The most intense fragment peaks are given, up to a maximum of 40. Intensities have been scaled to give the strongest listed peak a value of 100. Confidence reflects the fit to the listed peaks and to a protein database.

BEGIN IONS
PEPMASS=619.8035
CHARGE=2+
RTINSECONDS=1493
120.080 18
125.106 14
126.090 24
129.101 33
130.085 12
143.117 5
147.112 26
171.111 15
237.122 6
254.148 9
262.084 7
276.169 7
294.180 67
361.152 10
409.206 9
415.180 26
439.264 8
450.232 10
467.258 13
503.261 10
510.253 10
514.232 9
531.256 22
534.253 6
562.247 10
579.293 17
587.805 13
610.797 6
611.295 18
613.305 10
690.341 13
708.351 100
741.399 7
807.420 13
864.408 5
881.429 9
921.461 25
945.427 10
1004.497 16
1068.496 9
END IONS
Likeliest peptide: (ac)-KM(ox)NVPTTDFK - 0.90
Mods: acetylation on the N-terminus and oxidation on M2
Monoisotopic mass: 1237.6013 Da
Intensity explained: 84%
Taxon: Flavobacterium johnsoniae
Precursor neutral mass: 1237.592 Da
Matched peaks: 708.35: y6+, 294.18: y2+, 129.10: y1-H2O+, 415.18: internal-PTTD, 147.11: y1+, 921.46: y8+, 531.26: b4+, 611.30: y5+, 120.08: imm F, 1004.50: y9-CH4SO+, 171.11: b1+, 467.26: b4-CH4SO+, 587.81: precursor-CH4SO++, 807.42: y7+, 690.34: y6-H2O+, 130.09: y1-NH3+, 361.15: internal-M(ox)NV, 945.43: b8+, 562.25: internal-PTTDF, 503.26: a4+, 510.25: y4+, 409.21: y3+, 881.43: b8-CH4SO+, 254.15: b2-CH4SO+, 514.23: b4-NH3+, 1068.50: y9+, 276.17: y2-H2O+, 262.08: internal-M(ox)N, 610.80: precursor-H2O++, 143.12: a1+

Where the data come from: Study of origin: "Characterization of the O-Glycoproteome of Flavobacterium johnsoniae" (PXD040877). Sampled organism(s): Flavobacterium johnsoniae UW101. Recorded for this sample: strain: UW101; material: soluble fraction; extract: SDS-PAGE gel bands, trypsin digest. Protease: trypsin. Run on Orbitrap Fusion Lumos.